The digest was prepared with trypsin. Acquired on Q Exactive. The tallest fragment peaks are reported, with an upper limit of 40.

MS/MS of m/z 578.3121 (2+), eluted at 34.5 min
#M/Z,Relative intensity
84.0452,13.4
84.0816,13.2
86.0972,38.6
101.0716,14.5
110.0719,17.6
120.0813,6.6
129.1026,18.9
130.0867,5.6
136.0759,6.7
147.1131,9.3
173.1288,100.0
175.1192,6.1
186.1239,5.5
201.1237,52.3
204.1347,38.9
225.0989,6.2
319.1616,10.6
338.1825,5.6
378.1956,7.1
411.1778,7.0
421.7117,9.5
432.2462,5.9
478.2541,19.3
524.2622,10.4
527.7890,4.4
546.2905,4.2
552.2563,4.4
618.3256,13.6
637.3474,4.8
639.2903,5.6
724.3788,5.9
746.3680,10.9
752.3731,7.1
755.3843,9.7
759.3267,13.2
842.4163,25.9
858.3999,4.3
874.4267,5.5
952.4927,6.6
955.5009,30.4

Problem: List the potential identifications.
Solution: TVISHWIN(deam)GK
Certainty: 0.99

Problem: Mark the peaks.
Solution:
  84.0816 K-NH3 immonium
  86.0972 L/I immonium
  110.0719 H immonium
  129.1026 y_1-H2O
  130.0867 y_1-NH3
  147.1131 y_1
  173.1288 a_2
  186.1239 y_2-H2O
  201.1237 b_2
  204.1347 y_2
  225.0989 int. SH
  319.1616 y_3
  338.1825 int. ISH
  378.1956 y_6(2+)
  411.1778 int. SHW
  421.7117 y_7(2+)
  432.2462 y_4
  478.2541 y_8(2+)
  524.2622 int. ISHW
  527.7890 y_9(2+)
  552.2563 int. HWIN(deam)
  618.3256 y_5
  724.3788 b_6
  755.3843 y_6
  842.4163 y_7
  952.4927 b_8
  955.5009 y_8

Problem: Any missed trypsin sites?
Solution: No, none.

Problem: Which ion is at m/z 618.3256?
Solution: Peak m/z 618.3256 -> y_5: the last 5 residues (WINGK), charge 1+.

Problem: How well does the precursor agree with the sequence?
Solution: Theory gives m/z 578.3115; the error is then +1.1 ppm.